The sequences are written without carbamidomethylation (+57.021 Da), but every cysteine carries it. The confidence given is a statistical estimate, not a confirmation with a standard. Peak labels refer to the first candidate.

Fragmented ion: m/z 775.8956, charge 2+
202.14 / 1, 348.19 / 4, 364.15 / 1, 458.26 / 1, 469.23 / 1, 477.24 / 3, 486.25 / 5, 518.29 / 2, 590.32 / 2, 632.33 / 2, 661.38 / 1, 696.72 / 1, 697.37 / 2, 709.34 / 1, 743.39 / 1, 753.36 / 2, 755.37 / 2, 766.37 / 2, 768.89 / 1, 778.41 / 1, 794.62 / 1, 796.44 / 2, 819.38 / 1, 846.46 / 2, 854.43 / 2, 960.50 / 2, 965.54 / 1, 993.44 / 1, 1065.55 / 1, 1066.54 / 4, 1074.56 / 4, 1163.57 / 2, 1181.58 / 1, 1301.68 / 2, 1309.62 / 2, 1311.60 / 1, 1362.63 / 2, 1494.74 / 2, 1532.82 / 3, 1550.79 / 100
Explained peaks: {"469.23": "b(4)-NH3", "486.25": "b(4)", "697.37": "y(5)", "755.37": "b(7)", "796.44": "y(6)", "854.43": "b(8)", "1065.55": "y(9)", "1309.62": "y(11)", "1550.79": "precursor"}
What it could be:
#1 KIEDGPDVFFIDR, 90%
Chemical formula: C71H107N17O22
Theoretical neutral mass: 1549.7777 Da
Mass error: -0.7 ppm
Bonds covered: 4 of 12
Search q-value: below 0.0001
Source protein: 3-isopropylmalate dehydratase large subunit (leuC, A5FKC6)
Protein positions: 17-29
Organism: Flavobacterium johnsoniae
Precursor neutral mass: 1549.777 Da

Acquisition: The sample was prepared from Flavobacterium johnsoniae. Peptides were produced with trypsin as the protease. Instrument used: timsTOF Pro.